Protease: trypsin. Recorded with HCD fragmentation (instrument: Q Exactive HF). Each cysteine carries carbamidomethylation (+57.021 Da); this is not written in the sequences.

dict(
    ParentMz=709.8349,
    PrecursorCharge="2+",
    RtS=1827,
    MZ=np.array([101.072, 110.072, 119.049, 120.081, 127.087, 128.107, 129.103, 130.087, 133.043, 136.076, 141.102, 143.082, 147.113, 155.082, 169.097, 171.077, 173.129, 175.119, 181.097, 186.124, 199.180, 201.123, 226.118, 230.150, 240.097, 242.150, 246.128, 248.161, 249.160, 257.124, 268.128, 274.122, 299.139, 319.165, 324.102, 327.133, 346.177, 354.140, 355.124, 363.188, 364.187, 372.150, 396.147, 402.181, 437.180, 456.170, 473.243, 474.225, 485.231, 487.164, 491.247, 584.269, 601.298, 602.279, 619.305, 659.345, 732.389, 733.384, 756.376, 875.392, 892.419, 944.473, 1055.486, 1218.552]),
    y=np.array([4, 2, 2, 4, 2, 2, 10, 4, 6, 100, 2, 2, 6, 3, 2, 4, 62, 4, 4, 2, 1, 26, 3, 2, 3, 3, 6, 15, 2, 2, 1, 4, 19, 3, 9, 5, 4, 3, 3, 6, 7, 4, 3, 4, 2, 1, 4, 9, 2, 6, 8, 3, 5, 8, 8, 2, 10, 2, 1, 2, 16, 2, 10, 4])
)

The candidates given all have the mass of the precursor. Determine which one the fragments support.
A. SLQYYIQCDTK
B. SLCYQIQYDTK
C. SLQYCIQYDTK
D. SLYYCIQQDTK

Pick D, SLYYCIQQDTK. Matched b and y ions by option: 5 for A, 5 for B, 5 for C and 11 for D.

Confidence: 99%
Interpreted peaks: 147.113 -> y1 | 248.161 -> y2 | 363.188 -> y3 | 491.247 -> y4 | 619.305 -> y5 | 732.389 -> y6 | 892.419 -> y7 | 1055.486 -> y8 | 1218.552 -> y9 | 201.123 -> b2 | 364.187 -> b3 | 129.103 -> y1-H2O | 130.087 -> y1-NH3 | 230.150 -> y2-H2O | 474.225 -> y4-NH3 | 601.298 -> y5-H2O | 602.279 -> y5-NH3 | 875.392 -> y7-NH3 | 346.177 -> b3-H2O | 173.129 -> a2 | 242.150 -> int. IQ | 246.128 -> int. CI-CO | 257.124 -> int. QQ | 274.122 -> int. CI | 299.139 -> int. YY-CO | 324.102 -> int. YC | 327.133 -> int. YY | 372.150 -> int. QQD | 402.181 -> int. CIQ | 487.164 -> int. YYC | 101.072 -> immonium Q | 133.043 -> immonium C(cam) | 136.076 -> immonium Y